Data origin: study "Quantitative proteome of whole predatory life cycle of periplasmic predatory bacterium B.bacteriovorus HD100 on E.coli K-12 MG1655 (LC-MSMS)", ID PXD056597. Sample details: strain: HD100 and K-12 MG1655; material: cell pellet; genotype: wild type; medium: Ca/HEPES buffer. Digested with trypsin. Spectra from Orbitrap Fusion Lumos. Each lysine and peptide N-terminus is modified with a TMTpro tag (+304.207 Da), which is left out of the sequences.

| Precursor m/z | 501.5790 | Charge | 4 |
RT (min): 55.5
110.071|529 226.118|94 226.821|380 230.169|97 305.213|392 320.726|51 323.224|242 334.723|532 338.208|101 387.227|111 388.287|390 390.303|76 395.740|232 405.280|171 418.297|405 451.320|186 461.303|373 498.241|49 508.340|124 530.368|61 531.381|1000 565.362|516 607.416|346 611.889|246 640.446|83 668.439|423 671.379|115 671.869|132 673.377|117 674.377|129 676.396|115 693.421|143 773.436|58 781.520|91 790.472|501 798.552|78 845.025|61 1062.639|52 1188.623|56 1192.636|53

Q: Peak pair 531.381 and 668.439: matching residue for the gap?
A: Observed difference: 137.058. Matching residue: histidine (H). Residue mass: 137.059.

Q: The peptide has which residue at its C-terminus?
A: K (lysine).

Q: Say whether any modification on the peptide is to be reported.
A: No, none.

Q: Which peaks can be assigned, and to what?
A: b(2) = 531.381, b(3)++ = 334.723, immonium H = 110.071, y(3) = 565.362, y(5) = 790.472, b(3) = 668.439, b(1) = 418.297, intact tag = 305.213, b(5)++ = 607.416, y(6)++ = 611.889, y(5)++ = 395.740, y(1) = 451.320, b(5)+++ = 405.280, y(4) = 693.421, y(2) = 508.340, y(4)-NH3 = 676.396, y(5)-NH3++ = 387.227, PQ internal = 226.118, b(4) = 781.520, a(3) = 640.446, a(1) = 390.303

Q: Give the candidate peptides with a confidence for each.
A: LIHIKPQGGK, 0.99

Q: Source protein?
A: TIGR04552 family protein (Bd1843, Q6MM05), residues 307 to 316.

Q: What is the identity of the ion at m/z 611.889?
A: The signal at m/z 611.889 is annotated y(6)++: the last 6 residues (KPQGGK), charge 2+.

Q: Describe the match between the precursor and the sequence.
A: Referenced to the computed m/z of 501.5791, the error is -0.2 ppm.